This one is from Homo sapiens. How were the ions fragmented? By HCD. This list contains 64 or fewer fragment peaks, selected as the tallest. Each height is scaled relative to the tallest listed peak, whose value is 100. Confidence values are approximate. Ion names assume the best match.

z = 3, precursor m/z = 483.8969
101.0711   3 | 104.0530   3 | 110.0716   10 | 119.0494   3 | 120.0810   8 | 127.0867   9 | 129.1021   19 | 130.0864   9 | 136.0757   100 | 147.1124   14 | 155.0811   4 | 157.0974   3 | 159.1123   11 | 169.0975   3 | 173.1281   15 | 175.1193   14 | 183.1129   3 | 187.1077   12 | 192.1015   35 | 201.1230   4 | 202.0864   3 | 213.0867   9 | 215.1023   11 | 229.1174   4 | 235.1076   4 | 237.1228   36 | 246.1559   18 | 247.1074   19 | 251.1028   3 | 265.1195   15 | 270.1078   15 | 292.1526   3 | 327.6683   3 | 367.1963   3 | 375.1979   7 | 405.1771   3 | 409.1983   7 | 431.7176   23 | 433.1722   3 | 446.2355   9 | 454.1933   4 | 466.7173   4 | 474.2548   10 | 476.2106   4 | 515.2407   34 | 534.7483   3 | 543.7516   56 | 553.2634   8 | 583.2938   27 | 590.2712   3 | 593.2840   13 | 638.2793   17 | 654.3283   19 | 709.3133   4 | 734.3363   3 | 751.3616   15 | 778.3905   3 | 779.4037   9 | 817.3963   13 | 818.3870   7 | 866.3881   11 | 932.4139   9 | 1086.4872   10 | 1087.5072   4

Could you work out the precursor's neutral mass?
Multiplying (m/z − 1.00728) by 3 gives a neutral mass of 1448.669 Da.

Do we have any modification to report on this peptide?
No, nothing to report.

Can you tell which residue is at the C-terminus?
R, arginine.

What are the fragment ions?
y1 at 175.12; y2 at 246.16; y3 at 375.20; y4 at 446.24; y5 at 583.29; y5++ at 292.15; y6 at 654.33; y6++ at 327.67; y7 at 817.40; y7++ at 409.20; y8 at 932.41; y8++ at 466.72; y9++ at 515.24; y10 at 1086.49; y10++ at 543.75; y11++ at 593.28; b2 at 265.12; b12++ at 638.28; y10-H2O++ at 534.75; b2-H2O at 247.11; a2 at 237.12; int GP-CO at 127.09; int VG-CO at 129.10; int GP at 155.08; int VG at 157.10; int TV-CO at 173.13; int TV-H2O at 183.11; int TV at 201.12; int PD at 213.09; int YA at 235.11; int GPD at 270.11; int GPDY at 433.17; imm H at 110.07; imm Y at 136.08

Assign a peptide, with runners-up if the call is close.
1) YTVGPDYAHAEAR - high

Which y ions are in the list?
y1, y2, y3, y4, y5, y6, y7, y8, y9, y10 and y11.

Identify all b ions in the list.
b2 and b12.